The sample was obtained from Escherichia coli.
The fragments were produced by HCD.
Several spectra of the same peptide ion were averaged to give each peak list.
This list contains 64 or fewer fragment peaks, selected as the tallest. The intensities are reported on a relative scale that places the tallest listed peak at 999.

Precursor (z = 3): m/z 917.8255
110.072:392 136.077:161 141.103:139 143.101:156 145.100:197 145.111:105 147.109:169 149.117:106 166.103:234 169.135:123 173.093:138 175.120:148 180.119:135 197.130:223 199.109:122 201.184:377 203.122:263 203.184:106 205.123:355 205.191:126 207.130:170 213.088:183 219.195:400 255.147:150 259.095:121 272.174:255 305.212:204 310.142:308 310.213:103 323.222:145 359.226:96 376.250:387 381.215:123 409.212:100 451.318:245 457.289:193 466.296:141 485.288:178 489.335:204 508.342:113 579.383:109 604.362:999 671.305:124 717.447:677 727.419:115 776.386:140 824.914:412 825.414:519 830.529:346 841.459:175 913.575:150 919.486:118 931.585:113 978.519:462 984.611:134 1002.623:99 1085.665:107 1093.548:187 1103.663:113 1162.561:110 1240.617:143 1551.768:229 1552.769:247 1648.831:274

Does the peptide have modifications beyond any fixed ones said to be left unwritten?
Yes. Modification(s): an iTRAQ 8-plex tag on the N-terminus and deamidation on N14.

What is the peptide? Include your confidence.
[+304.2054]-ALDILTATPPDVFN[+0.9840]HNLENVPR
Probability: 99%
Other possibilities: nothing close

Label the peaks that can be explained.
110.072 immonium H, 145.100 int TA-28, 169.135 int VP-28, 173.093 int TA, 175.120 y1, 197.130 int VP, 199.109 int TP, 213.088 int PD, 255.147 y2-17, 272.174 y2, 305.212 intact tag, 310.142 int PPD, 376.250 b1, 409.212 int PPDV, 485.288 y4, 489.335 b2, 604.362 b3, 671.305 int PPDVFN[+0.9840], 717.447 b4, 727.419 y6, 776.386 y13^2, 824.914 y14^2, 825.414 y14^2 isotope, 830.529 b5, 841.459 y7, 913.575 b6-18, 931.585 b6, 978.519 y8, 984.611 b7-18, 1002.623 b7, 1085.665 b8-18, 1093.548 y9, 1103.663 b8, 1240.617 y10, 1551.768 y13, 1552.769 y13 isotope, 1648.831 y14

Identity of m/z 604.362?
Peak m/z 604.362 -> b3: the first 3 residues (ALD), charge 1+.